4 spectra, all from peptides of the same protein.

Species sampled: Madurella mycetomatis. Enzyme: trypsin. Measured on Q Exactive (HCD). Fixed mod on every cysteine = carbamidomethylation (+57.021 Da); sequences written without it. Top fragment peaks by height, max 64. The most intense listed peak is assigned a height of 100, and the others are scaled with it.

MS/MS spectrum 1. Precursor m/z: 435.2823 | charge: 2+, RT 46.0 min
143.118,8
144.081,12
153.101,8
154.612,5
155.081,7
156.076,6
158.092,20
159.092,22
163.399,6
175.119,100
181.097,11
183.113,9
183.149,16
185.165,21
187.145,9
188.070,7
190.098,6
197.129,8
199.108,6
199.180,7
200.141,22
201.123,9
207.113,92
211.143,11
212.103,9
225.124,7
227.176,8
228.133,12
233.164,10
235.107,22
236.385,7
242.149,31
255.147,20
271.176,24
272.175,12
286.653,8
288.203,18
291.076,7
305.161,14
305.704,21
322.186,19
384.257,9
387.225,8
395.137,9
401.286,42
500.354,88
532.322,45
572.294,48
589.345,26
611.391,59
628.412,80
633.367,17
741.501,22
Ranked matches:
1. GALQVLLR (prob. 0.99)
Fragment annotation:
158.09: y1-NH3
175.12: y1
199.18: int. LL-CO
227.18: int. LL
228.13: int. QV
242.15: b3
271.18: y2-NH3
288.20: y2
384.26: y3-NH3
401.29: y3
500.35: y4
611.39: y5-NH3
628.41: y5
741.50: y6

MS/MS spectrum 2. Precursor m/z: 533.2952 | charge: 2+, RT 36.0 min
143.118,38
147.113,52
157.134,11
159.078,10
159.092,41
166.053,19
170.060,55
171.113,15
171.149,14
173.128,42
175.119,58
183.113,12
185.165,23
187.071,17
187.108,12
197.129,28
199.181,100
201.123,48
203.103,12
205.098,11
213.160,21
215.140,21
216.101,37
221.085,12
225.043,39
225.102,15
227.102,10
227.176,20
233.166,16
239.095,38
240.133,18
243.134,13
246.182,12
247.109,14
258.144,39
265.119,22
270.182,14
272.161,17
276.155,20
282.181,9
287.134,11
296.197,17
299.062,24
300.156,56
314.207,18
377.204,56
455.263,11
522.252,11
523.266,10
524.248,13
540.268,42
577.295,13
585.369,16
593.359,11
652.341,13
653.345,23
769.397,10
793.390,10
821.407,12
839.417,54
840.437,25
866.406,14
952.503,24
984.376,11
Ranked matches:
1. LLGEIYTEK (prob. 0.99)
Fragment annotation:
147.11: y1
199.18: a2
227.18: b2
258.14: y2-H2O
276.16: y2
300.16: int. LGE
377.20: y3
522.25: y4-H2O
540.27: y4
653.35: y5
821.41: y7-H2O
839.42: y7
952.50: y8

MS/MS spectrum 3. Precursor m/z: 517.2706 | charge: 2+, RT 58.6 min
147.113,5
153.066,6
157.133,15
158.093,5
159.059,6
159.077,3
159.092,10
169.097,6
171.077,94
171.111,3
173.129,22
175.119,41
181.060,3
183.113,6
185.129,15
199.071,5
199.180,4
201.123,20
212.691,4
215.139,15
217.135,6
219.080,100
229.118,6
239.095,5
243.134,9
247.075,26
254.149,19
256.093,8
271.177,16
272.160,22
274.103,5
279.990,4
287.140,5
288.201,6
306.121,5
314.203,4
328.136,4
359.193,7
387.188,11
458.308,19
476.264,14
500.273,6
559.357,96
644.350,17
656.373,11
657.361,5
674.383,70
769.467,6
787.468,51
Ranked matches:
1. DMLDTGLLR (prob. 0.99)
Fragment annotation:
158.09: y1-NH3
159.08: int. TG
171.11: int. GL
175.12: y1
201.12: int. LD-CO
219.08: a2
229.12: int. LD
247.08: b2
254.15: int. TGL-H2O
256.09: int. DTG-H2O
271.18: y2-NH3
272.16: int. TGL
274.10: int. DTG
288.20: y2
387.19: int. LDTG
458.31: y4
559.36: y5
656.37: y6-H2O
657.36: y6-NH3
674.38: y6
787.47: y7

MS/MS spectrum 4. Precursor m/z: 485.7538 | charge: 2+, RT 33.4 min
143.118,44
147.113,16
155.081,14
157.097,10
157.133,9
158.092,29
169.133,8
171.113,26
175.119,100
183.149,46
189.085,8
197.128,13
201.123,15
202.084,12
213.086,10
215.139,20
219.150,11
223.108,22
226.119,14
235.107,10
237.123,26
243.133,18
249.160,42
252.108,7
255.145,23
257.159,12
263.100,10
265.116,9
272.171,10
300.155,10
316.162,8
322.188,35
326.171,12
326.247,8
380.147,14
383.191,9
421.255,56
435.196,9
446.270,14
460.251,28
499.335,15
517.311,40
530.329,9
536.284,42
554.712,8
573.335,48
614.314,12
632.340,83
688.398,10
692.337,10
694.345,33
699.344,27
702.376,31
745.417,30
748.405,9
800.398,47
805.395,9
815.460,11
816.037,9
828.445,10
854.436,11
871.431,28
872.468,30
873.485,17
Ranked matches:
1. VATYDFVR (prob. 0.99)
Fragment annotation:
143.12: a2
158.09: y1-NH3
171.11: b2
175.12: y1
257.16: y2-NH3
380.15: int. TYD
421.26: y3
536.28: y4
699.34: y5
800.40: y6
871.43: y7

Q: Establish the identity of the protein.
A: Importin-11 (MMYC01_209008, A0A175VT36).

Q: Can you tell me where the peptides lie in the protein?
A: GALQVLLR (160-167), LLGEIYTEK (194-202), DMLDTGLLR (820-828), VATYDFVR (994-1001).

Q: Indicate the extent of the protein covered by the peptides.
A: A total of 34 of 1044 residues (3%).